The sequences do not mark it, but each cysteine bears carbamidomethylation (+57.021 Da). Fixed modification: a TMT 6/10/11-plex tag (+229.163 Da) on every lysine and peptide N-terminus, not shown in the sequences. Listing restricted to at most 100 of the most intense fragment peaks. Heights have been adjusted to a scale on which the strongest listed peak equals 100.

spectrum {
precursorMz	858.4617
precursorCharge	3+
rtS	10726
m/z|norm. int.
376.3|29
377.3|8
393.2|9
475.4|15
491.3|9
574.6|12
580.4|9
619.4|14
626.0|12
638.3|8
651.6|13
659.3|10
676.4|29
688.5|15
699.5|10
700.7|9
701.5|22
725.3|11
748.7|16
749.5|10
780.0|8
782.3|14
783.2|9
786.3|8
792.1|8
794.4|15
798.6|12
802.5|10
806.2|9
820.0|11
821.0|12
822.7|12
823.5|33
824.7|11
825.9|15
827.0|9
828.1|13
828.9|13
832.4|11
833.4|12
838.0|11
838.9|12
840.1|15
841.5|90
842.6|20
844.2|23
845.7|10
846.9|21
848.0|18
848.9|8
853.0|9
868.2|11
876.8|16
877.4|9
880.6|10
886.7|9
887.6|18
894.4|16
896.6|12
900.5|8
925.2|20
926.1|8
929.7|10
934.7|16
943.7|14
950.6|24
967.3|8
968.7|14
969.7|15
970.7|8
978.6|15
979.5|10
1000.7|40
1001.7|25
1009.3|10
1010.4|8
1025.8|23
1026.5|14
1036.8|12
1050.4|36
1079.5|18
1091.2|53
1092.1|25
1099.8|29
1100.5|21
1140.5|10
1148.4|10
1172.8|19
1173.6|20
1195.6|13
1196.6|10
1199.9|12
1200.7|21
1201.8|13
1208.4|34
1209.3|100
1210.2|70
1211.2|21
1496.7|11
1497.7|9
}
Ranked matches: no confident match

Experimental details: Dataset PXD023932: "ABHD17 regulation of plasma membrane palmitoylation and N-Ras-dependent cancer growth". Species of origin: Homo sapiens. Experimental condition: strain: OCI-AML3; material: cells. Proteolysis was carried out with trypsin. Fragmentation: CID. Fragment masses are of low resolution, good to about 0.5 m/z.